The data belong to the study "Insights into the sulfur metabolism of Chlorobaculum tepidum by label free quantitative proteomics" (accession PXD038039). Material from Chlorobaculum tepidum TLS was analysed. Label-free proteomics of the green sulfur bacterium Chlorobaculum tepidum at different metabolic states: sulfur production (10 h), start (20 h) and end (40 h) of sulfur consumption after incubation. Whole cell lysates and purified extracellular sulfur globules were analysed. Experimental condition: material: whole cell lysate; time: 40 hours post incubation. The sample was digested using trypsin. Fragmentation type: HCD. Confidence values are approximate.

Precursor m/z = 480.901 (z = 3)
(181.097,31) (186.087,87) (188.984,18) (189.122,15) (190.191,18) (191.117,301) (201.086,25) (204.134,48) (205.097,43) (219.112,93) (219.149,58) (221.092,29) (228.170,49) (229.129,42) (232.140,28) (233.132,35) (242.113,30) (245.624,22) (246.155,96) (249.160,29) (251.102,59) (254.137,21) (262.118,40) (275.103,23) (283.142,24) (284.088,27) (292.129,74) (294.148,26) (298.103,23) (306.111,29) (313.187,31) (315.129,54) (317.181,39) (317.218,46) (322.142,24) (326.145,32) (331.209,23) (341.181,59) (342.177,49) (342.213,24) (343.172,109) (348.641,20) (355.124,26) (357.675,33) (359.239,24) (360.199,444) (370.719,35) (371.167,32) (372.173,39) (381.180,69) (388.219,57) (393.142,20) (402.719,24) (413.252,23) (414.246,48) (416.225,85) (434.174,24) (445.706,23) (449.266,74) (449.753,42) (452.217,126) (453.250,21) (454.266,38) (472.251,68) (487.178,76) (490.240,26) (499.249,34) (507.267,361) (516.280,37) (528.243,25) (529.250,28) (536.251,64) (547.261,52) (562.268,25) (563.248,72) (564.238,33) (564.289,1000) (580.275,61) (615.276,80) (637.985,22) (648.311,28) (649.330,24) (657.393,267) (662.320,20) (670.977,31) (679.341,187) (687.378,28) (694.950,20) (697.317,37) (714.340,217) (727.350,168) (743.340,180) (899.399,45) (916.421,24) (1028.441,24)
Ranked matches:
* VKNAEGDYGFNAR - 0.99
Modifications: none
Share of listed intensity explained: 47%
From protein: Chaperonin GroEL (groEL, Q8KF02)
Position in protein: 470-482
Protein's organism: Chlorobaculum tepidum
Measured neutral mass: 1439.681 Da
Peak annotations:
186.087,internal NA
201.086,internal AE
205.097,internal GF
221.092,internal YG
228.170,b(2)
229.129,y(2)-NH3
245.624,y(4)-NH3²⁺
246.155,y(2)
254.137,y(4)²⁺
262.118,internal FN
315.129,internal NAE
342.213,b(3)
343.172,y(3)-NH3
357.675,b(7)²⁺
360.199,y(3)
393.142,internal GDYG
413.252,b(4)
490.240,y(4)-NH3
507.267,y(4)
547.261,y(5)-NH3
564.289,y(5)
697.317,b(7)-NH3
714.340,b(7)
727.350,y(6)
899.399,y(8)
916.421,b(9)-H2O
1028.441,y(9)
Probably mixed in: AFYQASM(+15.99)K [z=2] - b(2) 219.112, y(2) 294.148, y(3) 381.180, y(4) 452.217, y(5) 580.275, y(6) 743.340